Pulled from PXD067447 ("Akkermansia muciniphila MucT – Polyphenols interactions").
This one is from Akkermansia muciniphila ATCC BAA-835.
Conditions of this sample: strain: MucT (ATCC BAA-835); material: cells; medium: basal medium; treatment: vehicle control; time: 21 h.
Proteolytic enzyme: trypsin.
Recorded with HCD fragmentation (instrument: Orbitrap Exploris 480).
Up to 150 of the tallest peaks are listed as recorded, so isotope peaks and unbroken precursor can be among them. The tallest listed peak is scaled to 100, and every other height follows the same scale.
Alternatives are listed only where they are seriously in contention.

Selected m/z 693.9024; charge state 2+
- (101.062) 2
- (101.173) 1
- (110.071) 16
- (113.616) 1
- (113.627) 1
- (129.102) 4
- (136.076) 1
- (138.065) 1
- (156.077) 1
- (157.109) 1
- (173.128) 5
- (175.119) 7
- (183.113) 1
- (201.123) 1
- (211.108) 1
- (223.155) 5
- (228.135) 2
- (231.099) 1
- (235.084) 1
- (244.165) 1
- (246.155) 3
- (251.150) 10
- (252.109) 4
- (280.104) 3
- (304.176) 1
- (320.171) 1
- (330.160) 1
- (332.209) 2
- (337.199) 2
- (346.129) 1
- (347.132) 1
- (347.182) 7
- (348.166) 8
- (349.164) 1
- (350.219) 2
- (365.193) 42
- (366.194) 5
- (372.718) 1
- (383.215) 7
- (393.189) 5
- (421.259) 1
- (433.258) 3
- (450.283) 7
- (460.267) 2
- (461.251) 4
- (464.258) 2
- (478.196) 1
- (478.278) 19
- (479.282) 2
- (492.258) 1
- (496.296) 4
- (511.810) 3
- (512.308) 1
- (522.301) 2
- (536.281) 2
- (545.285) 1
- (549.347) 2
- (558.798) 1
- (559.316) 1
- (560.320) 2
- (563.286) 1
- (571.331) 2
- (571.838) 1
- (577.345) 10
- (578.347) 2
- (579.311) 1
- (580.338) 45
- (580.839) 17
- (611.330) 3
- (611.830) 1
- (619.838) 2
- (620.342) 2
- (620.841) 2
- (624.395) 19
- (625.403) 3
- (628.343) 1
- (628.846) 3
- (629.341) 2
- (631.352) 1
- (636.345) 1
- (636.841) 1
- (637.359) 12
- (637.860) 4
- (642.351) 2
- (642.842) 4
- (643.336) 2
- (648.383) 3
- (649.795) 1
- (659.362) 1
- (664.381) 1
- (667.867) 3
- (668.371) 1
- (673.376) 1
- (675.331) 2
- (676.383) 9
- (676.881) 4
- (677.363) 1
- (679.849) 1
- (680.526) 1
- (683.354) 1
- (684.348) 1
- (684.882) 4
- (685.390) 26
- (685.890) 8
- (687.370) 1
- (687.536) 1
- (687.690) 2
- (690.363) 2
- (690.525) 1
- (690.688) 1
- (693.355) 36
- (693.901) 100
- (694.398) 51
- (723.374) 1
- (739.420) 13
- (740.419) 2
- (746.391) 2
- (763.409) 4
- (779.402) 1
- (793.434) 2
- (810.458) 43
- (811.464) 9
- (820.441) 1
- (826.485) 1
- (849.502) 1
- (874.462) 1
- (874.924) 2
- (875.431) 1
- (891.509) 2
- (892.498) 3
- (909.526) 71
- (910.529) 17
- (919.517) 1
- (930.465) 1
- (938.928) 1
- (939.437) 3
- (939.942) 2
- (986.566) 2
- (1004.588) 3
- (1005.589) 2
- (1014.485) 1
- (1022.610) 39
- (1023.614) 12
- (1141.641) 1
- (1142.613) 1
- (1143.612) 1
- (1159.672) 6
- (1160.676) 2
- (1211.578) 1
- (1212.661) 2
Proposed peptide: LNHLVADKIHAR, secure
Error: +0.8 ppm; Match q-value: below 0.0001; Protein: DNA-directed RNA polymerase subunit beta (rpoB, B2UQY2); Position in protein: 1164-1175; Observed mass: 1385.790 Da; Residues whose order the peaks leave open: none
Marked peaks:
110.071 immonium H
157.109 y1-H2O+
175.119 y1+
211.108 b2-NH3+
223.155 HL-CO internal
228.135 b2+
246.155 y2+
251.150 HL internal
252.109 NH internal
337.199 a3+
347.182 b3-H2O+
348.166 b3-NH3+
350.219 HLV internal
365.193 b3+
366.194 b3+ 13C
383.215 y3+
450.283 a4+
460.267 b4-H2O+
461.251 b4-NH3+
464.258 NHLV internal
478.278 b4+
479.282 b4+ 13C
496.296 y4+
511.810 y9++
512.308 y9++ 13C
549.347 a5+
560.320 b5-NH3+
571.331 b10++
577.345 b5+
578.347 b5+ 13C
580.338 y10++
580.839 y10++ 13C
624.395 y5+
625.403 y5+ 13C
628.846 y11-NH3++
631.352 b6-NH3+
637.359 y11++
637.860 y11++ 13C
648.383 b6+
685.390 precursor-NH3++
685.890 precursor-NH3++ 13C
693.901 precursor++
694.398 precursor++ 13C
739.420 y6+
740.419 y6+ 13C
763.409 b7+
793.434 y7-NH3+
810.458 y7+
811.464 y7+ 13C
891.509 b8+
892.498 y8-NH3+
909.526 y8+
910.529 y8+ 13C
1004.588 b9+
1005.589 b9+ 13C
1022.610 y9+
1023.614 y9+ 13C
1141.641 b10+
1159.672 y10+
1160.676 y10+ 13C